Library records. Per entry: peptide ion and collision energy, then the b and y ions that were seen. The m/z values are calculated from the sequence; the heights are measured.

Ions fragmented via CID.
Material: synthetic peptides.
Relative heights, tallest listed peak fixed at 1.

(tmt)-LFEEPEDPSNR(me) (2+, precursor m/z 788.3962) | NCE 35
343.254,0.03 = b1
487.262,0.77 = y4
490.323,0.03 = b2
602.289,0.02 = y5
619.365,0.08 = b3
748.408,0.17 = b4
828.385,0.09 = y7
957.427,0.04 = y8
974.503,0.05 = b6
1086.470,0.02 = y9
1089.530,1.00 = b7
1233.538,0.04 = y10
1387.658,0.01 = b10

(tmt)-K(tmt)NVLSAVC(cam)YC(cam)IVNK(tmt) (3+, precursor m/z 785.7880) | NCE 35
351.239,0.04 = b2^2
376.276,0.19 = y1
400.773,0.13 = b3^2
431.755,0.02 = y5^2
457.315,0.22 = b4^2
490.319,0.55 = y2
500.831,0.32 = b5^2
513.286,0.05 = y6^2
536.350,0.66 = b6^2
585.884,0.81 = b7^2
587.428,0.05 = b1
589.387,0.83 = y3
593.302,0.06 = y7^2
642.836,0.02 = y8^2
665.899,0.56 = b8^2
701.471,0.16 = b2
702.471,0.51 = y4
721.870,0.13 = y10^2
747.431,0.28 = b9^2
800.539,0.02 = b3
827.446,1.00 = b10^2
862.502,0.37 = y5
883.989,0.48 = b11^2
884.968,0.53 = y13^2
913.624,0.06 = b4
933.523,0.38 = b12^2
990.544,0.26 = b13^2
1000.656,0.06 = b5
1025.565,0.27 = y6
1071.693,0.09 = b6
1170.761,0.22 = b7
1185.596,0.31 = y7
1284.664,0.07 = y8
1330.792,0.05 = b8
1355.701,0.03 = y9
1442.733,0.05 = y10
1493.855,0.03 = b9
1555.817,0.01 = y11

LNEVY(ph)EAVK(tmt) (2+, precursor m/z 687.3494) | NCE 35
228.134,0.06 = b2
357.177,0.13 = b3
376.276,1.00 = y1
456.245,0.12 = b4
475.344,0.51 = y2
509.265,0.04 = y6^2
546.381,0.30 = y3
573.786,0.14 = y7^2
630.807,0.06 = y8^2
675.424,0.25 = y4
699.275,0.09 = b5
828.318,0.10 = b6
899.355,0.21 = b7
918.453,0.72 = y5
998.423,0.39 = b8
1017.522,0.23 = y6

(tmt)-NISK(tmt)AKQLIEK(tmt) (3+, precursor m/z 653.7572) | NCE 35
376.276,0.33 = y1
451.297,0.05 = b4^2
505.318,0.70 = y2
529.842,0.53 = y7^2
614.893,1.00 = b7^2
618.402,0.77 = y3
671.435,0.90 = b8^2
727.977,0.66 = b9^2
731.486,0.41 = y4
792.498,0.41 = b10^2
901.587,0.64 = b4
1058.677,0.05 = y7
1228.778,0.02 = b7
1341.862,0.01 = b8

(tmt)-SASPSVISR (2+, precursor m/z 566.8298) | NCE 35
175.119,0.28 = y1
262.151,0.05 = y2
317.202,0.27 = b1
373.214,0.01 = y7^2
375.235,0.07 = y3
388.239,0.23 = b2
408.732,0.02 = y8^2
474.303,0.12 = y4
475.271,0.45 = b3
561.336,0.05 = y5
572.324,0.01 = b4
658.388,0.41 = y6
659.356,0.39 = b5
745.420,0.48 = y7
758.425,1.00 = b6
816.457,0.42 = y8
871.509,0.75 = b7
958.541,0.63 = b8

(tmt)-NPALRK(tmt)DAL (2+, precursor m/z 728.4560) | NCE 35
344.213,0.06 = b1
512.303,0.01 = b3
556.853,0.06 = y8^2
569.877,0.02 = b6^2
625.387,0.01 = b4
627.390,1.00 = b7^2
662.909,0.12 = b8^2
675.424,0.02 = y4
781.488,0.02 = b5
831.525,0.01 = y5
1112.699,0.09 = y8

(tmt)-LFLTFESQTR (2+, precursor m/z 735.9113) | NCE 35
276.167,0.03 = y2
343.254,0.52 = b1
404.225,0.02 = y3
490.323,0.54 = b2
491.257,0.87 = y4
603.407,0.46 = b3
620.300,0.12 = y5
704.454,0.51 = b4
767.368,0.23 = y6
851.523,0.24 = b5
868.416,0.56 = y7
980.565,0.82 = b6
981.500,0.88 = y8
1067.597,0.12 = b7
1128.568,1.00 = y9
1195.656,0.08 = b8
1296.704,0.09 = b9

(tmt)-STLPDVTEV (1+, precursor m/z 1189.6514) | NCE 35
418.250,0.11 = b2
531.334,0.47 = b3
628.387,0.02 = b4
659.325,0.09 = y6
743.414,1.00 = b5
772.409,0.04 = y7
842.482,0.46 = b6
873.456,0.02 = y8
943.530,0.27 = b7
1072.572,0.54 = b8